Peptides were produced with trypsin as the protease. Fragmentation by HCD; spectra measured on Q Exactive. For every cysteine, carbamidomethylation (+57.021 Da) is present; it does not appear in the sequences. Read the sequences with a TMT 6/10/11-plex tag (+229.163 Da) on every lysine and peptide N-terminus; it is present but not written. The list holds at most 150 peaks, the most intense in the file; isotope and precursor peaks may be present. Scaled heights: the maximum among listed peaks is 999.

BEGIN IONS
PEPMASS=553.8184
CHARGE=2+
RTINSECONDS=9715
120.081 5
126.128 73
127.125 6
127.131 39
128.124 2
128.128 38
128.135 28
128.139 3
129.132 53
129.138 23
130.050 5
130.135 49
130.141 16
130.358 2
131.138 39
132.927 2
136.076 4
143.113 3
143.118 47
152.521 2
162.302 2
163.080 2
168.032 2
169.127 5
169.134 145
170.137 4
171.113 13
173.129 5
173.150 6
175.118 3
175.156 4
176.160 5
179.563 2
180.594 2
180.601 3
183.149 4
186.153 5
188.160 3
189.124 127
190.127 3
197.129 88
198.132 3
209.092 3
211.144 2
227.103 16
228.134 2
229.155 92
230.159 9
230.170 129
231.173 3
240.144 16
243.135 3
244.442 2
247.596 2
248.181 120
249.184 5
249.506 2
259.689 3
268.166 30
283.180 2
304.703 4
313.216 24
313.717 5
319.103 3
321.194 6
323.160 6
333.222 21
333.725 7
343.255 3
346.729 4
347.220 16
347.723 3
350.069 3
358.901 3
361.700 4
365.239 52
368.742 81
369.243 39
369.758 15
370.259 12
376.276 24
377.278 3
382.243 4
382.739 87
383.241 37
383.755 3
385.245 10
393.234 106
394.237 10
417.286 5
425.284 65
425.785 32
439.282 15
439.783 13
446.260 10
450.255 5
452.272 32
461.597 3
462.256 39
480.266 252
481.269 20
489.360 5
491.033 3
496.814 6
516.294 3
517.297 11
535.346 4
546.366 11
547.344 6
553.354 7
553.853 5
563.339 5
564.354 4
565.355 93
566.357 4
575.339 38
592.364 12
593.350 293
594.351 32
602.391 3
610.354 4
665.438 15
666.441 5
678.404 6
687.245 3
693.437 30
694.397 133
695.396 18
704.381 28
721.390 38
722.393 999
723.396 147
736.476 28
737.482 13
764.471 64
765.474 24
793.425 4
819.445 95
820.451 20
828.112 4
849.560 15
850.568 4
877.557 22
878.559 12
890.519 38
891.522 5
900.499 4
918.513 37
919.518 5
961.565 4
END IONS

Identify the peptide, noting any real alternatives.
YSLEPVAV 99%

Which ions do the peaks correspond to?
reporter: 126.128
reporter: 127.125
reporter: 127.131
reporter: 128.124
reporter: 128.128
reporter: 128.135
reporter: 128.139
reporter: 129.132
reporter: 129.138
reporter: 130.135
reporter: 130.141
reporter: 131.138
immonium Y: 136.076
int PV-CO: 169.134
int PV-CO isotope: 170.137
y2-H2O: 171.113
y2: 189.124
y2 isotope: 190.127
int PV: 197.129
int PV isotope: 198.132
int EP-H2O: 209.092
int EP: 227.103
tag ion: 230.170
tag ion isotope: 231.173
int LE: 243.135
int PVA: 268.166
a1: 365.239
y4: 385.245
b1: 393.234
b1 isotope: 394.237
a2: 452.272
b2-H2O: 462.256
b2: 480.266
b2 isotope: 481.269
a3: 565.355
a3 isotope: 566.357
b3-H2O: 575.339
b3: 593.350
b3 isotope: 594.351
a4: 694.397
a4 isotope: 695.396
b4-H2O: 704.381
b4: 722.393
b4 isotope: 723.396
b5: 819.445
b5 isotope: 820.451
a6: 890.519
a6 isotope: 891.522
b6-H2O: 900.499
b6: 918.513
b6 isotope: 919.518

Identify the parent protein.
Phosphoglycerate kinase 1 (PGK1, P00558), residues 76 to 83.

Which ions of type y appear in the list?
y2 and y4.